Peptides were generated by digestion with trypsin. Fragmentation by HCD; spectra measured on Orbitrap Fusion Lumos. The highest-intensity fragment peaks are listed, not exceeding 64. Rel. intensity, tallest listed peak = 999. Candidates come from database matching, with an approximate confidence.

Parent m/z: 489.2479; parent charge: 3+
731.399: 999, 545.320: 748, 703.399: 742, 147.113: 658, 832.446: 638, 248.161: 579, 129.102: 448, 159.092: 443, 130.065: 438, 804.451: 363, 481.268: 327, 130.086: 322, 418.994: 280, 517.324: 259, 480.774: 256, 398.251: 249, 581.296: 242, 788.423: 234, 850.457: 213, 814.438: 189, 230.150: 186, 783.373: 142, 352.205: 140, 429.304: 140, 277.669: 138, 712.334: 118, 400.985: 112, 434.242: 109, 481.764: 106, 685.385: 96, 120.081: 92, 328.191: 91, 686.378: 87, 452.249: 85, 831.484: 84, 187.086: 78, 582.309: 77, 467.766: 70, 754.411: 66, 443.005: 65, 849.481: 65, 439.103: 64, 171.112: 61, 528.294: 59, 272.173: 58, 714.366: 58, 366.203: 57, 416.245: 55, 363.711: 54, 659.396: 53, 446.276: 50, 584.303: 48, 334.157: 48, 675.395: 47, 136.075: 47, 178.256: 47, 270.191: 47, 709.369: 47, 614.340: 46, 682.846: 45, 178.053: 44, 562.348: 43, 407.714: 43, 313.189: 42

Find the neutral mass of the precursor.
Applying (m/z − 1.00728) × 3 yields 1464.722 Da.

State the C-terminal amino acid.
Lysine (K)

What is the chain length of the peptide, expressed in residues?
Peptide length = 14 residues.

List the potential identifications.
* TPGKEAVAMESFAK: 99%

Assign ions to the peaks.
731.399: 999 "?", 545.320: 748 "?", 703.399: 742 "?", 147.113: 658 "y1", 832.446: 638 "?", 248.161: 579 "?", 129.102: 448 "y1-H2O", 159.092: 443 "?", 130.065: 438 "?", 804.451: 363 "?", 481.268: 327 "?", 130.086: 322 "y1-NH3", 418.994: 280 "?", 517.324: 259 "?", 480.774: 256 "?", 398.251: 249 "?", 581.296: 242 "y5", 788.423: 234 "?", 850.457: 213 "?", 814.438: 189 "?", 230.150: 186 "?", 783.373: 142 "y7", 352.205: 140 "?", 429.304: 140 "?", 277.669: 138 "?", 712.334: 118 "y6", 400.985: 112 "?", 434.242: 109 "y4-H2O", 481.764: 106 "?", 685.385: 96 "?", 120.081: 92 "imm(F)", 328.191: 91 "?", 686.378: 87 "?", 452.249: 85 "y4", 831.484: 84 "?", 187.086: 78 "?", 582.309: 77 "?", 467.766: 70 "?", 754.411: 66 "b8", 443.005: 65 "?", 849.481: 65 "?", 439.103: 64 "?", 171.112: 61 "a2", 528.294: 59 "?", 272.173: 58 "?", 714.366: 58 "?", 366.203: 57 "?", 416.245: 55 "?", 363.711: 54 "?", 659.396: 53 "?", 446.276: 50 "?", 584.303: 48 "b6", 334.157: 48 "?", 675.395: 47 "?", 136.075: 47 "?", 178.256: 47 "?", 270.191: 47 "?", 709.369: 47 "?", 614.340: 46 "?", 682.846: 45 "y13(2+)", 178.053: 44 "?", 562.348: 43 "?", 407.714: 43 "?", 313.189: 42 "?"

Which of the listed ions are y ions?
y1, y4, y5, y6, y7 and y13.

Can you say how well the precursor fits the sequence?
Against the calculated m/z of 489.2500, the error is -4.4 ppm.